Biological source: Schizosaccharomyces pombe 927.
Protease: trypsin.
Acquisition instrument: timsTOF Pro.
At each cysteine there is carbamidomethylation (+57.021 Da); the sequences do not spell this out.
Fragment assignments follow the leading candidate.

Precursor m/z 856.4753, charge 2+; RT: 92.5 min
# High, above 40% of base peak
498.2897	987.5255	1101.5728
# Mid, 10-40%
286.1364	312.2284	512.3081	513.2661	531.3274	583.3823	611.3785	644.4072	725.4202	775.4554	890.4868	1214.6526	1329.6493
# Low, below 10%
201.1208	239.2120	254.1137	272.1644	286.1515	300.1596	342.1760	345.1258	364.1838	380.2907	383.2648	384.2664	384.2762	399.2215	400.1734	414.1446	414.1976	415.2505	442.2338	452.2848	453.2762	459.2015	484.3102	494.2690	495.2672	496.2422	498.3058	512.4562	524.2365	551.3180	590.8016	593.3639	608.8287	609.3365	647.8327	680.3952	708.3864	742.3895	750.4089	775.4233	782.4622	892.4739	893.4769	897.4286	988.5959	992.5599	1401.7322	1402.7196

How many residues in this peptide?
Residues: 16.

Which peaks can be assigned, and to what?
531.3274: y5 | 644.4072: y6 +L | 775.4554: y7 +M | 890.4868: y8 +D | 987.5255: y9 +P | 494.2690: y9^2 | 1101.5728: y10 +N | 1214.6526: y11 +I | 750.4089: y14^2 +VAD | 312.2284: b3 +VIV | 383.2648: b4 +A | 498.2897: b5 +D | 611.3785: b6 +I | 725.4202: b7 +N | 593.3639: b6-H2O | 708.3864: b7-NH3 | 583.3823: a6 | 399.2215: IVAD internal | 414.1976: ADIN internal

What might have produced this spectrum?
VIVADINPDMLSVGLR
Match confidence: very high, 99%
Alternative assignments: none

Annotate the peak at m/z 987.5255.
The peak at m/z 987.5255 comes from y9, that is, the last 9 residues (PDMLSVGLR), charge 1+.